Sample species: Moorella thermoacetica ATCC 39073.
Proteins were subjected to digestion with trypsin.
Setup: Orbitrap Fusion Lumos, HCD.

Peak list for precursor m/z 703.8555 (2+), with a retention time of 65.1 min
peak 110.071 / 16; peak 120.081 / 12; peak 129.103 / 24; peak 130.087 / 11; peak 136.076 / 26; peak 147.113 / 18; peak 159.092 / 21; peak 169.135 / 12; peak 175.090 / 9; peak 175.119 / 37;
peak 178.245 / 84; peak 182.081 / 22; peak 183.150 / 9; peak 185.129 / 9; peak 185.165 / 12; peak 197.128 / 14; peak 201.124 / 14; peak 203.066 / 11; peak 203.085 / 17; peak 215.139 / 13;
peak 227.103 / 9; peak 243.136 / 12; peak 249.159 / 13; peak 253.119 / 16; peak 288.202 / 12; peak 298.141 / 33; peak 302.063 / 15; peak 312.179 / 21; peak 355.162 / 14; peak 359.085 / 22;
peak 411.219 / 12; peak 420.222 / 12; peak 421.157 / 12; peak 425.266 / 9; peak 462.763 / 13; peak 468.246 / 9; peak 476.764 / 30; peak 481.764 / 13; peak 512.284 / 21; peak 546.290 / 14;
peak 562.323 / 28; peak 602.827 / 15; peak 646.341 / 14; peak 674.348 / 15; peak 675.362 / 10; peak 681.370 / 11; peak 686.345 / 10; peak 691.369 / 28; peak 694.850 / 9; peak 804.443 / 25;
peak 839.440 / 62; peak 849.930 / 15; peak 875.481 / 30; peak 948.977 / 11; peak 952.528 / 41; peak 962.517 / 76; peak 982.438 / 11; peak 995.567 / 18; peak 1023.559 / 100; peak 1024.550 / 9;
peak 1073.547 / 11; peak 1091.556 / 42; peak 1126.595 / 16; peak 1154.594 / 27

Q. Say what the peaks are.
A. 175.119 y1; 312.179 y2; 425.266 y3; 562.323 y4; 691.369 y5; 804.443 y6; 875.481 y7; 962.517 y8; 481.764 y8^2; 1091.556 y9; 546.290 y9^2; 602.827 y10^2; 646.341 y11^2; 203.066 b2; 982.438 b9; 674.348 y5-NH3; 1073.547 y9-H2O; 298.141 b3-H2O; 694.850 parent-H2O^2; 110.071 immonium H

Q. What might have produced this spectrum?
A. {"DSLESALEHIHR": "99%"}

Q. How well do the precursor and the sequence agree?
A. The theoretical m/z is 703.8548, which gives an error of +1.0 ppm.

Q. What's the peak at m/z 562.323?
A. At m/z 562.323 the ion is y4, which denotes the last 4 residues (HIHR), charge 1+.

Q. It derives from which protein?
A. Gamma-glutamyl phosphate reductase (proA, Q2RKZ6), residues 325 to 336; it is shared, with other genes numbering 1.